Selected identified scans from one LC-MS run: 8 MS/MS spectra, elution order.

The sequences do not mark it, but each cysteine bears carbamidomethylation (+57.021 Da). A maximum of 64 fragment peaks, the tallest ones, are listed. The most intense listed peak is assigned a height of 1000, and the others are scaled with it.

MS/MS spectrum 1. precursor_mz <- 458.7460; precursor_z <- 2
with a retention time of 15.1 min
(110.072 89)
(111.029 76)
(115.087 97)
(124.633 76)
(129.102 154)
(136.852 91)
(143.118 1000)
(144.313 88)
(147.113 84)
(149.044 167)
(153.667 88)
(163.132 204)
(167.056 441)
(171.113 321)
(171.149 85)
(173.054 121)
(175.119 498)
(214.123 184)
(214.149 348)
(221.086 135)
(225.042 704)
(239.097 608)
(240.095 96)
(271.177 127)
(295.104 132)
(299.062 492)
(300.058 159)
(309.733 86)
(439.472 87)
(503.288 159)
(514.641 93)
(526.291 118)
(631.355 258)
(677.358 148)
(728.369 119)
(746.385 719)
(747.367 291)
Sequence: AVDGASQLR (0.98)
Bond coverage: 4 of 8 | Order taken from the database: A1-V2, G4-A5, S6-L8
Marked peaks: 143.118 a2 | 171.113 b2 | 175.119 y1 | 271.177 y2-NH3 | 503.288 y4 | 631.355 y6 | 728.369 y7-H2O | 746.385 y7

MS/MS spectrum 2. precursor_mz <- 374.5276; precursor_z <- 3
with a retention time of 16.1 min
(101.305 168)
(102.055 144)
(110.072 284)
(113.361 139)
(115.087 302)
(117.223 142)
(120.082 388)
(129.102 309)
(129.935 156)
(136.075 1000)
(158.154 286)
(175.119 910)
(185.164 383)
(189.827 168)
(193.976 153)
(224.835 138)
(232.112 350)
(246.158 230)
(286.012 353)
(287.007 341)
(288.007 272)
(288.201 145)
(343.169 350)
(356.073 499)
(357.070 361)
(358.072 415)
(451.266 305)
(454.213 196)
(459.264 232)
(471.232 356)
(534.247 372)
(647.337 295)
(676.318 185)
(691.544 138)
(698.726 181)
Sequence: RADQAEYLR (0.98)
Bond coverage: 5 of 8 | Order taken from the database: R1-D3, A5-E6
Marked peaks: 102.055 imm. E | 136.075 imm. Y | 175.119 y1 | 288.201 y2 | 343.169 b3 | 451.266 y3 | 454.213 b4-NH3 | 471.232 b4

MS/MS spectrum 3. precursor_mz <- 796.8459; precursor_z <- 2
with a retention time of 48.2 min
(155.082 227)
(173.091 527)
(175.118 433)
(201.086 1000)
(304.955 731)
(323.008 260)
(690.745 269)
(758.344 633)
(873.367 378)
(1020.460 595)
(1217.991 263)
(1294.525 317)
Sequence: AEVDSAFDGYEFSR (0.90)
Bond coverage: 4 of 13 | Order taken from the database: A1-E2, V3-F7, G9-S13
Marked peaks: 173.091 a2 | 175.118 y1 | 201.086 b2 | 758.344 y6 | 873.367 y7

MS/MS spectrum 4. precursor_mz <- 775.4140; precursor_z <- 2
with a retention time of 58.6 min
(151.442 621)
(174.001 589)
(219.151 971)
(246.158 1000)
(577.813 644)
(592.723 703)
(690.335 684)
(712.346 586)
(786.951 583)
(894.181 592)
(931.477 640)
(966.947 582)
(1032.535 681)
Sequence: FVTGLTAAVITDDAR (0.90)
Bond coverage: 4 of 14 | Order taken from the database: F1-L5, A7-V9, I10-D13, A14-R15
Marked peaks: 219.151 a2 | 246.158 y2 | 690.335 y6 | 931.477 y9 | 1032.535 y10

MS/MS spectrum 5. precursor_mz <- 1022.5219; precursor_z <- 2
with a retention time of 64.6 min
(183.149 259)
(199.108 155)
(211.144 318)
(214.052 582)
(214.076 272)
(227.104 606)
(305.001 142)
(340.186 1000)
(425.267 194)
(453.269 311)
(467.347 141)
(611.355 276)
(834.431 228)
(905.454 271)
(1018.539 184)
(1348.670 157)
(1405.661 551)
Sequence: LPELWGGSADLAGSNNTTIK (0.90)
Bond coverage: 6 of 19 | Order taken from the database: L1-P2, W5-G6, G7-D10, L11-A12, G13-K20
Marked peaks: 183.149 a2 | 199.108 PE-CO internal | 211.144 b2 | 227.104 PE internal | 340.186 b3 | 453.269 b4 | 834.431 y8 | 1018.539 y10 | 1348.670 y14

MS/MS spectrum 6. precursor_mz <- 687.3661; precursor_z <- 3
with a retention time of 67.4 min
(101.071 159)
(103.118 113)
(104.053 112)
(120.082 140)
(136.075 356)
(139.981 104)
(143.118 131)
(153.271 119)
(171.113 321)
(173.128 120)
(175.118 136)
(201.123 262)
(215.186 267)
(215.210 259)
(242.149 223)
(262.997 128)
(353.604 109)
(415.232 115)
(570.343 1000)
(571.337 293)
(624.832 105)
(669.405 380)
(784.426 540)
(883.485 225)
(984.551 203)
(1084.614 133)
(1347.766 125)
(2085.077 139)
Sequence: VAAAGFDTMLVTVDVPVAGAR (0.90)
Bond coverage: 8 of 20 | Order taken from the database: V1-A2, A4-V11, P16-A20
Marked peaks: 104.053 imm. M | 120.082 imm. F | 143.118 a2 | 171.113 b2 | 173.128 VT-CO internal | 175.118 y1 | 201.123 VT internal | 242.149 b3 | 570.343 y6 | 669.405 y7 | 784.426 y8 | 883.485 y9 | 984.551 y10

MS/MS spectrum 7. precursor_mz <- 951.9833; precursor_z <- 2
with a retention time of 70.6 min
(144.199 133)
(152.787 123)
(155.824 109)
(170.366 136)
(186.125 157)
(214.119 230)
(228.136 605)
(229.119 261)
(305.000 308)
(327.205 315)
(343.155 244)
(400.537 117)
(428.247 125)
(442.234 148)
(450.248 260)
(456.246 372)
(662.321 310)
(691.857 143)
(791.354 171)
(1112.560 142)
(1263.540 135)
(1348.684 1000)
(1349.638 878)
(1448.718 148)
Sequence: INVEVPFAELEPDFQR (0.90)
Bond coverage: 5 of 15 | Order taken from the database: I1-N2, V5-E11, P12-D13, F14-R16
Marked peaks: 228.136 b2 | 327.205 b3 | 442.234 NVEV internal | 450.248 y3 | 456.246 b4 | 662.321 y5

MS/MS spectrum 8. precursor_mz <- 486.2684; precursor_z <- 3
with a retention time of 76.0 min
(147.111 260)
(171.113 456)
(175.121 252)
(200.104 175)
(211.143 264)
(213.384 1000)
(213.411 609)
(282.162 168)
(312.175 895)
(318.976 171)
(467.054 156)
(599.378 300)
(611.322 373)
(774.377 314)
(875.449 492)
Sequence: LGAAGLVTYALDHR (0.90)
Bond coverage: 6 of 13 | Order taken from the database: L1-G2, A3-V7, A10-D12
Marked peaks: 171.113 b2 | 175.121 y1 | 200.104 GAA internal | 312.175 y2 | 611.322 y5 | 774.377 y6 | 875.449 y7

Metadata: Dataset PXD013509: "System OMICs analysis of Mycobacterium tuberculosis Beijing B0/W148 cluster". The material is from Mycobacterium tuberculosis. The proteins underwent trypsin digestion. MS used: Q Exactive.